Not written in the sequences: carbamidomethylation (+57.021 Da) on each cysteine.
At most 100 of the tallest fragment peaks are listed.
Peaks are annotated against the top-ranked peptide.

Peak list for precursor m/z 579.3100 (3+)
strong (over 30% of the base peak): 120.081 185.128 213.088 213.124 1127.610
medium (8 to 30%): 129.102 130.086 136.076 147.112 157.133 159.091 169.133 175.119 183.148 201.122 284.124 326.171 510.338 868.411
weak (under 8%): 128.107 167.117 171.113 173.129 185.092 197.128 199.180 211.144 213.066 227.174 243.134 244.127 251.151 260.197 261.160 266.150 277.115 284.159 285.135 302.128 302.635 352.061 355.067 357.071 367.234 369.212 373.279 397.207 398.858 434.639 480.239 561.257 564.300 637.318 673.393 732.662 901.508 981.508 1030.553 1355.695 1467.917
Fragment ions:
129.102  y1-H2O
130.086  y1-NH3
136.076  imm. Y
147.112  y1
183.148  internal LP-CO
185.092  internal PD-CO
185.128  a2
199.180  internal LI-CO
211.144  internal LP
213.088  internal PD
213.124  b2
227.174  internal LI
251.151  internal HL
260.197  y2
266.150  b3-H2O
284.124  internal APD
284.159  b3
326.171  internal PDL
373.279  y3
397.207  internal LAPD
510.338  y4
564.300  y9²⁺
673.393  y5
901.508  y7
1030.553  y8
1127.610  y9
1355.695  y11
Best match: [Acetyl]-GLAPDLPEDLYHLIK (confidence 0.99)
Matched intensity: 68%
Bonds covered: 11 of 14
Organism: Homo sapiens
Precursor neutral mass: 1734.908 Da
Residues whose order the peaks leave open: G1-L2, D5-L6, D9-L10

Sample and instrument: The material is from Homo sapiens. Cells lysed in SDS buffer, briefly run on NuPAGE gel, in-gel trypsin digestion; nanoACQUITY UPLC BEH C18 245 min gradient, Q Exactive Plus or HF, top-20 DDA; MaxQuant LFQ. Experimental condition: strain: OVISE; material: cultured cells; genotype: ARID1A mutant with tet-inducible wild-type ARID1A; treatment: vehicle (DMSO); time: 96 h; medium: RPMI 1640 with 10% fetal calf serum. Digest: trypsin. How were the ions fragmented? By HCD.